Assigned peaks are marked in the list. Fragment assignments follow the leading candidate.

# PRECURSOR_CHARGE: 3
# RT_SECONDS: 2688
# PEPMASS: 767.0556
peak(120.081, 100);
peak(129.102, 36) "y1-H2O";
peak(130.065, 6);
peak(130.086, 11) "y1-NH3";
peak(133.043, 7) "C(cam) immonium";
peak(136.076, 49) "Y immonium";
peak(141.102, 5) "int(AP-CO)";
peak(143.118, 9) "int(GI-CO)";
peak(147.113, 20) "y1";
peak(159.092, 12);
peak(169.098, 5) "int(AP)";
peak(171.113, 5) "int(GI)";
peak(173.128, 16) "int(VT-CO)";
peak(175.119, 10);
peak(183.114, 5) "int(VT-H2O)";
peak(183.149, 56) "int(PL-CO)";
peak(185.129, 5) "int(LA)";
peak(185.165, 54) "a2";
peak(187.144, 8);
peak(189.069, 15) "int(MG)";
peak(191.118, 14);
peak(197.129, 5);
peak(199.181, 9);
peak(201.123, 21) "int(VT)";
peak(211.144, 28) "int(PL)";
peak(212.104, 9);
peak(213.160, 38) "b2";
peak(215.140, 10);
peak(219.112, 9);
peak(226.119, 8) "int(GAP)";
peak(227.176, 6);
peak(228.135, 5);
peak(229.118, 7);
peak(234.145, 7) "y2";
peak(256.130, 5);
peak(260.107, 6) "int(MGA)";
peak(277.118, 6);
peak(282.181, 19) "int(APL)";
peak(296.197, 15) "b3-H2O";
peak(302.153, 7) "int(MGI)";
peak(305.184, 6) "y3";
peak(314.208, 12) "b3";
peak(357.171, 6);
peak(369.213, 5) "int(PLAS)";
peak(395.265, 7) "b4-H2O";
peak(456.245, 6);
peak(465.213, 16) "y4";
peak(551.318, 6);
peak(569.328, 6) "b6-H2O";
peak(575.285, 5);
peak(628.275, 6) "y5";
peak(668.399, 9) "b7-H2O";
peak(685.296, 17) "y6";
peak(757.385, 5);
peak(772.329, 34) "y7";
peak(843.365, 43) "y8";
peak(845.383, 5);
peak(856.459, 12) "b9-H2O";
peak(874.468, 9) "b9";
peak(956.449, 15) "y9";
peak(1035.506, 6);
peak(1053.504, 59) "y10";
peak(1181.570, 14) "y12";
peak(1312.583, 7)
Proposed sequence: IVTVSSVMGIMGAPLASGYC[Carbamidomethyl]ASK - 99%
Monoisotopic mass: 2298.1422 Da
Share of listed intensity explained: 73%
Protein: Dehydrogenase/reductase 7 (DHRS7, A0A8V0Z0D4)
Position in protein: 186-208
Residues whose order the peaks leave open: I1-V2, V4-G9, I10-M11, G12-A13

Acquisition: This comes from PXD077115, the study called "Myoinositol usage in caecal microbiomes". The sample analysed here came from Gallus gallus. The protease here was trypsin. Acquired on Q Exactive HF with HCD.